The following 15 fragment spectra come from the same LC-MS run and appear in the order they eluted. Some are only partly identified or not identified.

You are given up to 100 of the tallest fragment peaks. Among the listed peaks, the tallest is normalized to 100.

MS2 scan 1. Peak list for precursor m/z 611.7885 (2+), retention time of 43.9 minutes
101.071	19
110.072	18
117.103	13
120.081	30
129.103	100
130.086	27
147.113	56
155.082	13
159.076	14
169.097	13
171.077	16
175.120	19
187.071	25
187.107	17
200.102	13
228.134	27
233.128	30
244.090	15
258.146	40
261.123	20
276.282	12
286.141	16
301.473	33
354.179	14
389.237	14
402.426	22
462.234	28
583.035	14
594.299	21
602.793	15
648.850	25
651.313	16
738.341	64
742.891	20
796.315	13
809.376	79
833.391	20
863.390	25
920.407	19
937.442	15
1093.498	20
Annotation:
- 101.071: imm. Q
- 120.081: imm. F
- 129.103: y1-18
- 130.086: y1-17
- 147.113: y1
- 159.076: a2
- 187.071: b2
- 200.102: QA internal
- 228.134: VQ internal
- 258.146: a3
- 286.141: b3
- 462.234: y4-17
- 594.299: y5
- 602.793: prec-18^2
- 651.313: y6
- 738.341: y7
- 809.376: y8
- 920.407: y9-17
- 937.442: y9
Top hit: ADVQASGDQGFK
Estimated confidence: confident
Modifications: none
Molecular formula: C51H79N15O20
Share of listed intensity explained: 61%
Cleavages seen: 7 of 11
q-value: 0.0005

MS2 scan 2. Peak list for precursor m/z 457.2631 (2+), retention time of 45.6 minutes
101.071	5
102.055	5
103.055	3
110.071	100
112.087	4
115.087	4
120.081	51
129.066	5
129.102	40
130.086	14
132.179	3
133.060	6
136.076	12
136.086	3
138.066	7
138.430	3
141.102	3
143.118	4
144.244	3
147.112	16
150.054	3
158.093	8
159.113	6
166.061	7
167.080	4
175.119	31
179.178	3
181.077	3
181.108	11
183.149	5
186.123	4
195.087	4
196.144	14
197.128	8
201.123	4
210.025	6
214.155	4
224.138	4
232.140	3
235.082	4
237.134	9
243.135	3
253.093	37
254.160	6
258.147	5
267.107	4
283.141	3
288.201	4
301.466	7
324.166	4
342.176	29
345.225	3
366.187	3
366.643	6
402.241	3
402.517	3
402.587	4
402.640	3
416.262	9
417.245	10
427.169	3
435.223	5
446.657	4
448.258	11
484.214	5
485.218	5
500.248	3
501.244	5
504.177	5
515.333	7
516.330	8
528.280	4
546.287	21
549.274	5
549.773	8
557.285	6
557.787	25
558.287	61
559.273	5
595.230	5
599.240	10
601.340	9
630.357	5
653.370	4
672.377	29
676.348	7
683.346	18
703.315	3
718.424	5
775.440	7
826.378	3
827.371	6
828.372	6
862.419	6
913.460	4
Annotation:
- 101.071: a1
- 112.087: imm. R-17
- 158.093: y1-17
- 175.119: y1
- 214.155: a2
- 224.138: b2-18
- 232.140: y2
- 345.225: y3
- 416.262: y4
- 448.258: prec-18^2
- 601.340: y6
- 672.377: y7
Top hit: QLAGQALGR
Estimated confidence: probable
Modifications: none
Molecular formula: C38H68N14O12
Share of listed intensity explained: 13%
Cleavages seen: 6 of 8
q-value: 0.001

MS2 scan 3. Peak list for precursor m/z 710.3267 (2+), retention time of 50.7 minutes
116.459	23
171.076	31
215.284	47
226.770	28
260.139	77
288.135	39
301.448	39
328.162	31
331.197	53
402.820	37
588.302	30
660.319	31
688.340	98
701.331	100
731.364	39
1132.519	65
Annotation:
- 260.139: a2
- 288.135: b2
- 331.197: y3
- 660.319: y8
- 701.331: prec-18^2
- 731.364: y9
- 1132.519: y14
Top hit: TWGDASAAGGGGTPSK
Estimated confidence: probable
Modifications: none
Molecular formula: C59H90N18O23
Share of listed intensity explained: 53%
Cleavages seen: 4 of 15
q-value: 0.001

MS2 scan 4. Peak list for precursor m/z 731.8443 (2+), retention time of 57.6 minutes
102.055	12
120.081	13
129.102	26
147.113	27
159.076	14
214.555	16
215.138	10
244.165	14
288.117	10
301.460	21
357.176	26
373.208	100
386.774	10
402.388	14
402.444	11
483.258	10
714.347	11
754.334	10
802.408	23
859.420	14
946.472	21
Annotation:
- 102.055: imm. E
- 120.081: imm. F
- 129.102: y1-18
- 147.113: y1
- 159.076: b2
- 288.117: b3
- 802.408: y8
- 859.420: y9
- 946.472: y10
Top hit: TGETGASGPPGFAGEK
Estimated confidence: probable
Modifications: none
Molecular formula: C62H95N17O24
Share of listed intensity explained: 39%
Cleavages seen: 6 of 15
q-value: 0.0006

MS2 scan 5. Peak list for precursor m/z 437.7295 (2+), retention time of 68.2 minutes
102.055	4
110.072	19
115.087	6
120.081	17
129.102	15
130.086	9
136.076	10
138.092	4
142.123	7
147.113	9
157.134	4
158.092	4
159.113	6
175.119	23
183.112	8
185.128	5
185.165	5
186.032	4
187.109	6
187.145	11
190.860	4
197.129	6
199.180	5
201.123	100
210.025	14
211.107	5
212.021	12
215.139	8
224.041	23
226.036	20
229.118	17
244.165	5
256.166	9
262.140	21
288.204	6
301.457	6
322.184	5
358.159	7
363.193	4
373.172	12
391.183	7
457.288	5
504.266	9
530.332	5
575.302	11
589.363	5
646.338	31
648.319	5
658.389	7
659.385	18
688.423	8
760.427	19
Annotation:
- 102.055: imm. E
- 129.102: y1-18
- 130.086: y1-17
- 147.113: y1
- 201.123: a2
- 211.107: b2-18
- 229.118: b2
- 256.166: LAA internal
- 262.140: y2
- 358.159: LED internal
- 373.172: y3-18
- 391.183: y3
- 504.266: y4
- 575.302: y5
- 646.338: y6
Top hit: DLAALEDK
Estimated confidence: confident
Modifications: none
Molecular formula: C37H63N9O15
Share of listed intensity explained: 45%
Cleavages seen: 6 of 7
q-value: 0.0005

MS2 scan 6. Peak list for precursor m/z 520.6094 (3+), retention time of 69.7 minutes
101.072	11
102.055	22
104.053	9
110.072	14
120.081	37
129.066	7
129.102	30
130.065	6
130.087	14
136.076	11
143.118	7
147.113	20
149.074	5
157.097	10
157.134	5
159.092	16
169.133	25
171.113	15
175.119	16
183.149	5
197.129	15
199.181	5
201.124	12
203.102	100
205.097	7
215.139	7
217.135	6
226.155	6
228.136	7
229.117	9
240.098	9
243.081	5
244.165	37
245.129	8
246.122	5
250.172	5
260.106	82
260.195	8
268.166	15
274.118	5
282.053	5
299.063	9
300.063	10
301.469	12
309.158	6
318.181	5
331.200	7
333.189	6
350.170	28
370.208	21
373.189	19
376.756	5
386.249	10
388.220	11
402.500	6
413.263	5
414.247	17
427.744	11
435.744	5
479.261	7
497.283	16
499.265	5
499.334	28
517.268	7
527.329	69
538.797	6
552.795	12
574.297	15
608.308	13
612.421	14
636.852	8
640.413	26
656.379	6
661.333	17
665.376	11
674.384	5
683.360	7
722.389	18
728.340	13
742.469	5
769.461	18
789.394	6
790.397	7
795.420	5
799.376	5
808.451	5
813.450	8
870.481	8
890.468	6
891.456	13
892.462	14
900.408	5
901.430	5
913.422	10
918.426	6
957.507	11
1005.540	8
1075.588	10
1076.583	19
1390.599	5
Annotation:
- 101.072: imm. Q
- 120.081: imm. F
- 175.119: y1
- 201.124: a2
- 229.117: b2
- 435.744: y9^2
- 479.261: y10^2
- 499.265: y5-18
- 517.268: y5
- 552.795: y11^2
- 608.308: b12^2
- 813.450: y8
- 870.481: y9
- 957.507: y10
Top hit: LDVQFSGPAKGDAVR
Estimated confidence: probable
Modifications: none
Molecular formula: C68H110N20O22
Share of listed intensity explained: 12%
Cleavages seen: 8 of 14
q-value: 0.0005

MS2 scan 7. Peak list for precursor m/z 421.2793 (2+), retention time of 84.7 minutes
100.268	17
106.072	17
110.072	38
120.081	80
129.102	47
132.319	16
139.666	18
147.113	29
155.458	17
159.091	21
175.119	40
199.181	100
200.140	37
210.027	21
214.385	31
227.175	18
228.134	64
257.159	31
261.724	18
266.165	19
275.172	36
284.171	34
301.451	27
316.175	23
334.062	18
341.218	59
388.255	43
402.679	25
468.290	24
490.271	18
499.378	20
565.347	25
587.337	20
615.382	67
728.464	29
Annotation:
- 129.102: y1-18
- 147.113: y1
- 199.181: a2
- 227.175: b2
- 257.159: y2-18
- 275.172: y2
- 341.218: b3
- 388.255: y3
- 615.382: y5
- 728.464: y6
Top hit: LLNLLQK
Estimated confidence: confident
Modifications: none
Molecular formula: C39H72N10O10
Share of listed intensity explained: 40%
Cleavages seen: 6 of 6
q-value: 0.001

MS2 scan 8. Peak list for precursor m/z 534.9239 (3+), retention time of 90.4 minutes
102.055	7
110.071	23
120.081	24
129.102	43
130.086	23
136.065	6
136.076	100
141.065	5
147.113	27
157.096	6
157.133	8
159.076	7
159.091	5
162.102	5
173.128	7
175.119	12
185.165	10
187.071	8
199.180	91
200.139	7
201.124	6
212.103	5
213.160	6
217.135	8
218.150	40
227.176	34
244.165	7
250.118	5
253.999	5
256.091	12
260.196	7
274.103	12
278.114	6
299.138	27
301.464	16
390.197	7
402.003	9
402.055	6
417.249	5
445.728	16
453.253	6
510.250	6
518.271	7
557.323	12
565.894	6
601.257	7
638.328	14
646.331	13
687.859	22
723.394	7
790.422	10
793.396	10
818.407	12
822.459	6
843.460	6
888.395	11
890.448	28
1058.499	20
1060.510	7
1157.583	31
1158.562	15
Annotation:
- 102.055: imm. E
- 110.071: imm. H
- 120.081: imm. F
- 129.102: y1-18
- 130.086: y1-17
- 136.076: imm. Y
- 147.113: y1
- 256.091: GES-18 internal
- 274.103: GES internal
- 299.138: a2
- 445.728: y8^2
- 518.271: y4
- 646.331: y6
- 793.396: y7
- 890.448: y8
Top hit: YYGESLPFGAHSFK
Estimated confidence: probable
Modifications: none
Molecular formula: C77H103N17O21
Share of listed intensity explained: 40%
Cleavages seen: 5 of 13
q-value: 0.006

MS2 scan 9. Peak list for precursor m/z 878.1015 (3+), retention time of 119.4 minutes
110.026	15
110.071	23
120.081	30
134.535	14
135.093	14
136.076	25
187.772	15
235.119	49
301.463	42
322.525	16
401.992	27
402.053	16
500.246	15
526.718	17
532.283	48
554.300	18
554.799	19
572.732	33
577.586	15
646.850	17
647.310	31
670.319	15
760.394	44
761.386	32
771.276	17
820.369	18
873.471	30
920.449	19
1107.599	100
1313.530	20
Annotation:
- 110.071: imm. H
- 532.283: y6
- 554.300: y11^2
- 554.799: y11^2 M+1
- 647.310: y7
- 760.394: y8
- 771.276: b6
- 873.471: y9
- 1107.599: y11
Top hit: SC[+57.0215]EEHQLC[+57.0215]VVAVLPHILDTGAAGR
Estimated confidence: probable
Modifications: carbamidomethylation on C2 and carbamidomethylation on C8
Molecular formula: C111H182N34O36S2
Share of listed intensity explained: 41%
Cleavages seen: 6 of 23
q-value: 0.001

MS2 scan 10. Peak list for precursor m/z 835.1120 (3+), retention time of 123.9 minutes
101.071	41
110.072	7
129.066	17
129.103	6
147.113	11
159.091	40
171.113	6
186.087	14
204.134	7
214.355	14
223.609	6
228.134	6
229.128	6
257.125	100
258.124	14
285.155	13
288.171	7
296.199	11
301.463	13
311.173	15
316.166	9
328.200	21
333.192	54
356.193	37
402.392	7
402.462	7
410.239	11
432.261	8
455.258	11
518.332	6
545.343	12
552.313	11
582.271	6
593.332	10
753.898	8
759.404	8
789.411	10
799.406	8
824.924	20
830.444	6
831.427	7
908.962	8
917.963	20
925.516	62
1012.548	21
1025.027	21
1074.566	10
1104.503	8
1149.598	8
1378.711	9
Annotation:
- 101.071: a2
- 110.072: imm. H
- 129.066: b2
- 129.103: y1-18
- 147.113: y1
- 159.091: imm. W
- 186.087: GQ internal
- 228.134: QV internal
- 229.128: a3
- 257.125: b3
- 258.124: WA internal
- 285.155: GQV internal
- 316.166: y2-17
- 328.200: a4
- 333.192: y2
- 356.193: b4
- 432.261: y3
- 455.258: b5
- 545.343: y4
- 593.332: PPADLV internal
- 753.898: y15^2
- 789.411: y16^2
- 824.924: y17^2
- 908.962: y18-18^2
- 917.963: y18^2
- 925.516: y8
- 1012.548: y9
- 1025.027: y20^2
- 1074.566: y21^2
- 1149.598: y10
- 1378.711: y13
Top hit: AGQVVTIWAAGAGATHSPPADLVWK
Estimated confidence: probable
Modifications: none
Molecular formula: C115H175N31O32
Share of listed intensity explained: 79%
Cleavages seen: 16 of 24
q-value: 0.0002

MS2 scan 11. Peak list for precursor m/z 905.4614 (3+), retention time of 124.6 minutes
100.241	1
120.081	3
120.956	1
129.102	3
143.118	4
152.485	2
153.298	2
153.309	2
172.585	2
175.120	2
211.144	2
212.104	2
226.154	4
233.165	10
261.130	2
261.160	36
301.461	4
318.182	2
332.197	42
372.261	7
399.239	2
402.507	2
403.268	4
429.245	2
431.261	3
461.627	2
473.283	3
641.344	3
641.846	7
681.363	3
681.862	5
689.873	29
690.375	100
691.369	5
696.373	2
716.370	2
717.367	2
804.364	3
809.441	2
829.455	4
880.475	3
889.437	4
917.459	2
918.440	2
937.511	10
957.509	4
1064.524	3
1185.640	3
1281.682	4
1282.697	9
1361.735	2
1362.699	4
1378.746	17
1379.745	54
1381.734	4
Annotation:
- 120.081: imm. F
- 129.102: y1-18
- 372.261: y3
- 399.239: b3
- 696.373: b6
- 804.364: y7
- 809.441: b7
- 880.475: b8
- 889.437: y16^2
- 917.459: y8
- 937.511: b9
- 1064.524: y9
Top hit: ERIPEALAGPPSDFGLFLSDDDPKK
Estimated confidence: probable
Modifications: none
Molecular formula: C122H188N30O40
Share of listed intensity explained: 10%
Cleavages seen: 9 of 24
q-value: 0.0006
Likely interfering peptide: LFAVPPNLQLNEQGLR, 2+, precursor 905.00. Ions: y1 175.120, b2 261.160, b3 332.197, y4 473.283, y6 716.370, y7 829.455, y8 957.509, y12 1378.746

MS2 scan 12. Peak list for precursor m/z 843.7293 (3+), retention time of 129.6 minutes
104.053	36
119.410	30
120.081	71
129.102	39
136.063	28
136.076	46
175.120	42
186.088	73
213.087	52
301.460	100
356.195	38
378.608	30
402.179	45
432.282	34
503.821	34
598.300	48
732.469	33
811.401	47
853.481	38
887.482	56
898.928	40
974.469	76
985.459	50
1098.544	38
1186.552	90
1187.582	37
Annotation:
- 104.053: imm. M
- 120.081: imm. F
- 136.076: imm. Y
- 175.120: y1
- 186.088: b2
- 213.087: PD internal
- 598.300: y4
- 811.401: y6
- 974.469: y7
- 985.459: b9
- 1098.544: b10
- 1186.552: y9
Top hit: ANIIAYHDSIMNPDYNVEFFR
Estimated confidence: probable
Modifications: none
Molecular formula: C115H165N29O34S
Share of listed intensity explained: 53%
Cleavages seen: 8 of 20
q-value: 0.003

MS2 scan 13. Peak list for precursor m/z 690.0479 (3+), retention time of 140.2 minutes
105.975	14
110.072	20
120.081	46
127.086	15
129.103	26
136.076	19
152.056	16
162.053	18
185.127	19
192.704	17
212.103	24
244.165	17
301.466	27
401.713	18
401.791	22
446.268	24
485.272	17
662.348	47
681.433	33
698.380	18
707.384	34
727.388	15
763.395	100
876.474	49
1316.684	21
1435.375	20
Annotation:
- 185.127: AL internal
- 212.103: b3-18
- 446.268: y4
- 485.272: b6
- 662.348: y6
- 698.380: y13-18^2
- 707.384: y13^2
- 727.388: y14-17^2
- 763.395: y7
- 876.474: y8
- 1316.684: y12
Top hit: ASALAAIGPPTELLTSEVTAR
Estimated confidence: probable
Modifications: none
Molecular formula: C90H154N24O31
Share of listed intensity explained: 53%
Cleavages seen: 7 of 20
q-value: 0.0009

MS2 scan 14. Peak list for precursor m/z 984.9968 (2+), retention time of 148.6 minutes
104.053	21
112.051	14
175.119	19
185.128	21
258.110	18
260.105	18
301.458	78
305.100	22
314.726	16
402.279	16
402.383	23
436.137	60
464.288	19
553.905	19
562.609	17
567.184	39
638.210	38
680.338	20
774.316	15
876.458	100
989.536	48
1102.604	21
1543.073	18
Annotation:
- 104.053: imm. M
- 175.119: y1
- 185.128: b2
- 258.110: GAE internal
- 680.338: y6
- 876.458: y8
- 989.536: y9
Top hit: LAMQEFM[+15.9949]ILPVGAETFR
Estimated confidence: likely
Close rivals: LAM[+15.9949]QEFMILPVGAETFR, unlikely
Too few site-determining ions to place the modification firmly.

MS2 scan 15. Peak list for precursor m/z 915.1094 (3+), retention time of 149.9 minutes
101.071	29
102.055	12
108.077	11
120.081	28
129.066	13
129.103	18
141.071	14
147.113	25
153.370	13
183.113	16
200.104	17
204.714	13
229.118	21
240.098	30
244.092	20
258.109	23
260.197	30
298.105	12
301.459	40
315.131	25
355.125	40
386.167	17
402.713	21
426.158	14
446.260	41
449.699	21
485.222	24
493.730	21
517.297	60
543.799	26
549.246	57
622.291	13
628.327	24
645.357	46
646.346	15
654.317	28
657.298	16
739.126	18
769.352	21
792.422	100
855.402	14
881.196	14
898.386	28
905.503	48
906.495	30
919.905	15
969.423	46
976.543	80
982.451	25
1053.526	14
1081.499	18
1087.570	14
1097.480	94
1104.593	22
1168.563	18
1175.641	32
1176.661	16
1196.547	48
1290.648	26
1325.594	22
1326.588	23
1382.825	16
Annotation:
- 101.071: imm. Q
- 102.055: imm. E
- 120.081: imm. F
- 129.066: AG internal
- 129.103: y1-18
- 147.113: y1
- 200.104: AQ internal
- 229.118: ID internal
- 240.098: EQ-18 internal
- 244.092: QD internal
- 258.109: EQ internal
- 260.197: y2
- 315.131: QDA internal
- 386.167: DAQA internal
- 446.260: y4
- 449.699: b8^2
- 485.222: b9^2
- 517.297: y5
- 543.799: y10-18^2
- 549.246: b10^2
- 628.327: y6-17
- 645.357: y6
- 654.317: b6
- 769.352: b7
- 792.422: y7
- 898.386: b8
- 905.503: y8
- 919.905: b17^2
- 969.423: b9
- 976.543: y9
- 1087.570: y10-17
- 1097.480: b10
- 1104.593: y10
- 1168.563: a11
- 1175.641: y11
- 1196.547: b11
- 1290.648: y12
- 1325.594: b12
- 1326.588: b12 M+1
Top hit: DPDGRIDEAQVEQDAQALFQAGELK
Estimated confidence: confident
Modifications: none
Molecular formula: C116H183N33O44
Share of listed intensity explained: 75%
Cleavages seen: 18 of 24
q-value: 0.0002

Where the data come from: The sample originates from Sus scrofa domesticus. Digestion enzyme: trypsin. The measurements used Q Exactive HF as the mass spectrometer and HCD for fragmentation.